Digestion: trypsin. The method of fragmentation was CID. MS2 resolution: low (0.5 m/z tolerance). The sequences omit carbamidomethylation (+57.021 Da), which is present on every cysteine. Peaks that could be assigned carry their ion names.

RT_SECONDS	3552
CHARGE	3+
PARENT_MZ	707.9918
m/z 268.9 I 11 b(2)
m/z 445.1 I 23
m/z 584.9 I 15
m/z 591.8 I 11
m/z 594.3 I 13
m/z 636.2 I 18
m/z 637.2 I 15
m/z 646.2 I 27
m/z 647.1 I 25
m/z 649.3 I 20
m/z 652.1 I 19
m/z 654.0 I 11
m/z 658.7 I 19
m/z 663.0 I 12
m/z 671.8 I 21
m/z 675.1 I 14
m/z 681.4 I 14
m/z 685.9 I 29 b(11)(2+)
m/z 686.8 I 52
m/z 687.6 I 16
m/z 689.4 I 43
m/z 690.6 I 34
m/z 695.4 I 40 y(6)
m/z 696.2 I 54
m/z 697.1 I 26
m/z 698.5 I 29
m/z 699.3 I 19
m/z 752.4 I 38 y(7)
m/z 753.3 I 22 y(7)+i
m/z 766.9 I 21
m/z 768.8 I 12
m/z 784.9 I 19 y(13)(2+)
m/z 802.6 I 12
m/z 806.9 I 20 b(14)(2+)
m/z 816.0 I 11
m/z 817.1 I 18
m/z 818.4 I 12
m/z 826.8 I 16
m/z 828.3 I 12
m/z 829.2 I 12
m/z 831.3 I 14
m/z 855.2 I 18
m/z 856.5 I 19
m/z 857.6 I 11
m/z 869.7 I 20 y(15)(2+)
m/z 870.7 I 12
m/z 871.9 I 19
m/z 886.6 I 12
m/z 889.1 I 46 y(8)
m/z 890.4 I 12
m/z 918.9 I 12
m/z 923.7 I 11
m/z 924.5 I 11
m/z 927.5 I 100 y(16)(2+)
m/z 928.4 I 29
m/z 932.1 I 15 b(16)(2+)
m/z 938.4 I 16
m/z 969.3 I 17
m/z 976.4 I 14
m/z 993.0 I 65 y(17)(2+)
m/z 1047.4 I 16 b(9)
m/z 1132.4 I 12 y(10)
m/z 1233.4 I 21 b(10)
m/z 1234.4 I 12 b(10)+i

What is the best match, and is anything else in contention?
HMDGISWYGWHGANYSLK
Conf.: high, 99%
Close rivals: nothing close

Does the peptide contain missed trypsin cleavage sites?
Missed sites: 0.

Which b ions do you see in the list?
b2, b9, b10, b11, b14 and b16.

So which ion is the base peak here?
m/z 927.5: y(16)(2+), the last 16 residues (DGISWYGWHGANYSLK), charge 2+.

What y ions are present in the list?
y6, y7, y8, y10, y13, y15, y16 and y17.